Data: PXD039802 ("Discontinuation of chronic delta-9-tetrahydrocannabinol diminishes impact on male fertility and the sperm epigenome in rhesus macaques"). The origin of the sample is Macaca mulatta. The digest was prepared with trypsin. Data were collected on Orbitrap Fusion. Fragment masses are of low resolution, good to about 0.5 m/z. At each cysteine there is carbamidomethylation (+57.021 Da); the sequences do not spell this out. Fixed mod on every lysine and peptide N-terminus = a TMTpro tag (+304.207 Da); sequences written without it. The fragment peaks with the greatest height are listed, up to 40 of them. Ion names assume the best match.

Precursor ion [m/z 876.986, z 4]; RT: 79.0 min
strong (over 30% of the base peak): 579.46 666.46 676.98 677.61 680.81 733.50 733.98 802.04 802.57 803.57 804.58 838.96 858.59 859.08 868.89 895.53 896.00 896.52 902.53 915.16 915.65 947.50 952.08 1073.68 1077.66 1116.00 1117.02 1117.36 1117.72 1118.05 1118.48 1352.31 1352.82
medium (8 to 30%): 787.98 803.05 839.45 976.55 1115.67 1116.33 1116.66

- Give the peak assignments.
  y2	579.46
y3	666.46
y4	803.57
y5	902.53
y12^2+	838.96
y13^2+	895.53
y14^2+	952.08
b6	1352.82
b6^2+	676.98
b7^2+	733.50
b9^2+	858.59
b10^2+	915.16
b19^3+	947.50
b20^3+	976.55
y4 iso1	804.58

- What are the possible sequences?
  KLQCVDLHIISNDVCAQVHSQK
Confidence: high, 99%